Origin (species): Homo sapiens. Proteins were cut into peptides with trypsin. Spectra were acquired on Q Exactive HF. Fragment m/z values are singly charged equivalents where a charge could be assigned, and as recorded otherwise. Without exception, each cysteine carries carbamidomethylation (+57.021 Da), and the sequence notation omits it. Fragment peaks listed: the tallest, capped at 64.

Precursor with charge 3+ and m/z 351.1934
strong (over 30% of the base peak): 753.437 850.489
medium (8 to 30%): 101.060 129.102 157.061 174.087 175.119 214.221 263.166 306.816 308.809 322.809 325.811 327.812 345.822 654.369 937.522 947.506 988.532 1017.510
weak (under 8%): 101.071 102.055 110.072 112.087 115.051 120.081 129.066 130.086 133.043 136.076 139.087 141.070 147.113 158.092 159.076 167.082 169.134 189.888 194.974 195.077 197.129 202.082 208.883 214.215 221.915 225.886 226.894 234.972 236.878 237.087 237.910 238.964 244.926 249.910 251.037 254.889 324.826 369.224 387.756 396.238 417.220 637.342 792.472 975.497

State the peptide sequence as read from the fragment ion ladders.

Precursor record: m/z 351.1934 | charge 3+ | neutral mass 1050.558 Da.

Reading from the C-terminal end, the y series starts at water plus a proton (19.018):
y1 175.119: +156.101 = R
y3 369.224: +194.105 = a gap consistent with P + P
y5 654.369: +285.145 = a gap that could be E + R, or V + W
y6 753.437: +99.068 = V
y7 850.489: +97.052 = P
y8 937.522: +87.033 = S
Delta mass, final y ion to intact peptide (MH+): 114.04 = N

Result: NSPV<285.145><194.105>R, incomplete where a mass is shown.

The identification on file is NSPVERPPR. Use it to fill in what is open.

285.145: ER, 285.144 by calculation
194.105: PP, 194.106 by calculation
Its calculated mass is 1050.557 Da, and the precursor gives 1050.558.

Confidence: 99%
Peaks accounted for:
ion	m/z
imm. E	102.06
imm. R-NH3	112.09
y1-NH3	158.09
internal-PV-CO	169.13
a2	174.09
y1	175.12
internal-PV	197.13
b2	202.08
y4^2	263.17
y3	369.22
y5-NH3	637.34
y5	654.37
y6	753.44
y7	850.49
y8	937.52